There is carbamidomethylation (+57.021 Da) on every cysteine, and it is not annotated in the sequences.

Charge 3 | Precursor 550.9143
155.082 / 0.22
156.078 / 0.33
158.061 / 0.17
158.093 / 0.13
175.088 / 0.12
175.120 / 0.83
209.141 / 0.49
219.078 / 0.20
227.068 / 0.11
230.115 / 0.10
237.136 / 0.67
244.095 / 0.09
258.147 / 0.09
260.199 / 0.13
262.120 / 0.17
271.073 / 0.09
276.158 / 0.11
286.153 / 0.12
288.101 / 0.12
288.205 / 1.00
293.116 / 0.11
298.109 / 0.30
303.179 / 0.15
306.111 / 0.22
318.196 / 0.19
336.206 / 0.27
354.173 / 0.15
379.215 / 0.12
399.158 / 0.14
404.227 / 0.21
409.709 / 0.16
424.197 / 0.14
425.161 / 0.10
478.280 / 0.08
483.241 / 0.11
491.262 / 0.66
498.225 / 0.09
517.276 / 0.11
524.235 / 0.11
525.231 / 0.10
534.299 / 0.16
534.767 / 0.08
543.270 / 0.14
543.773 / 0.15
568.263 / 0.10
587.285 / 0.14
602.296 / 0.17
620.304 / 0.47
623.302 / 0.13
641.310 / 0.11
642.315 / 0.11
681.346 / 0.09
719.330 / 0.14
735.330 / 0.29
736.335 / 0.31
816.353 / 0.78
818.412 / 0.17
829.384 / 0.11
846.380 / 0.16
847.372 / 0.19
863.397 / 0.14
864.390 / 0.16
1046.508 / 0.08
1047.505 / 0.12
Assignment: SW[+31.9898]HVVM[+15.9949]QDESTQR
Conf.: 0.85
Modifications: dioxidation on W2 and oxidation on M6 | Theoretical neutral mass: 1649.7104 Da | Explained intensity: 33% | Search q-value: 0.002
What each peak is:
175.120: y1
303.179: y2
404.227: y3
491.262: y4
620.304: y5
735.330: y6
863.397: y7
306.111: b2
641.310: b5
158.093: y1-NH3
286.153: y2-NH3
602.296: y5-H2O
288.101: b2-H2O
425.161: b3-H2O
524.235: b4-H2O
623.302: b5-H2O
336.206: int(HVV)
483.241: int(HVVM[+15.9949])

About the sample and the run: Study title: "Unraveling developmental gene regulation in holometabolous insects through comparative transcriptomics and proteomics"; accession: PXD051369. Species of origin: Bombyx mori. The sample: material: whole animal; time: egg, freshly laid (white); stage: egg. Protease for the digest: trypsin. Note that the data were acquired on Orbitrap Exploris 480 with HCD fragmentation.